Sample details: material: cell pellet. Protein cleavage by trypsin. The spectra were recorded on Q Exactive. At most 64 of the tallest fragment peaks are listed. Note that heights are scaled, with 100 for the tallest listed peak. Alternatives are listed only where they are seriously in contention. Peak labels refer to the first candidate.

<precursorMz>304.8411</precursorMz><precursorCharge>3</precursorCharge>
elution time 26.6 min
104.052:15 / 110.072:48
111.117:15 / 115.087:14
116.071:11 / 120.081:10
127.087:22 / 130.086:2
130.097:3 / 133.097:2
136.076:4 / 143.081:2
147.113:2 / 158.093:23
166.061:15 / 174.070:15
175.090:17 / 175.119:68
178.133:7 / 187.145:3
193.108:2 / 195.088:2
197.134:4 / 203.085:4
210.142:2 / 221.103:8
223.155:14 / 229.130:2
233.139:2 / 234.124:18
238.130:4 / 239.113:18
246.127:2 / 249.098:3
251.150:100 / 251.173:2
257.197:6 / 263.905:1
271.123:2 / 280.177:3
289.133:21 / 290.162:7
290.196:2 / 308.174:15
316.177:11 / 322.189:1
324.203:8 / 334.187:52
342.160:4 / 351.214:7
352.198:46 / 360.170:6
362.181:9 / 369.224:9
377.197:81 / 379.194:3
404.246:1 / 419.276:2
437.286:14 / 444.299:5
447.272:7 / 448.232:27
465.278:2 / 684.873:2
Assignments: 175.12 is y1 +R | 377.20 is y3 +AM | 448.23 is y4 +A | 251.15 is b2 +LH | 352.20 is b3 +T | 465.28 is b4 +I | 158.09 is y1-NH3 | 289.13 is y2-NH3 | 360.17 is y3-NH3 | 233.14 is b2-H2O | 334.19 is b3-H2O | 447.27 is b4-H2O | 223.16 is a2 | 324.20 is a3 | 437.29 is a4 | 115.09 is internal AA-CO | 143.08 is internal AA | 175.09 is internal AM-CO | 203.09 is internal AM | 221.10 is internal HT-H2O | 239.11 is internal HT | 104.05 is imm M | 110.07 is imm H
Leading candidate: LHTIAAMR 98%
Modified residues: none
Elemental formula: C39H69N13O10S
Theoretical neutral mass: 911.5011 Da
Precursor mass error: +0.4 ppm
Bond coverage: 5 of 7
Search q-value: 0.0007
Residues whose order the peaks leave open: L1-H2, A6-M7